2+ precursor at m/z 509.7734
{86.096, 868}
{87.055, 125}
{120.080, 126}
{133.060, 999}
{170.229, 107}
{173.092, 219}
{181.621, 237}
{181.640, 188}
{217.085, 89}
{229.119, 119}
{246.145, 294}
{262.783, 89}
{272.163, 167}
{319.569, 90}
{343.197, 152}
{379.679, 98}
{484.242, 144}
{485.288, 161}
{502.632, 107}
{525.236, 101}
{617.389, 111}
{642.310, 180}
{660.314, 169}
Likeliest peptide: TAVATDTILN - secure, 99%
PTMs: none
Chemical formula: C43H75N11O17
Monoisotopic mass: 1017.5342 Da
Explained intensity: 67%
Backbone bonds with an ion: 6 of 9
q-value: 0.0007
Protein match: ATP synthase subunit alpha, chloroplastic (atpA, P56757)
Organism: Arabidopsis thaliana
Observed mass: 1017.532 Da
Termini: one end was not made by the enzyme
Assigned peaks:
ion	m/z
imm(L/I)	86.096
imm(N)	87.055
y1	133.060
b2	173.092
y2-NH3	229.119
y2	246.145
b3	272.163
b4	343.197
b7-H2O	642.310
b7	660.314

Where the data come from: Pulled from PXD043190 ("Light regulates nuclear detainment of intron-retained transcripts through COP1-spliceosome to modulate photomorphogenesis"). Material from Arabidopsis thaliana was analysed. Experimental condition: genotype: DCS2 overexpression (YFP tag); treatment: immunoprecipitation bait DCS2 (YFP tag). Peptides were produced with trypsin as the protease. Instrument and fragmentation method: Orbitrap Fusion, HCD.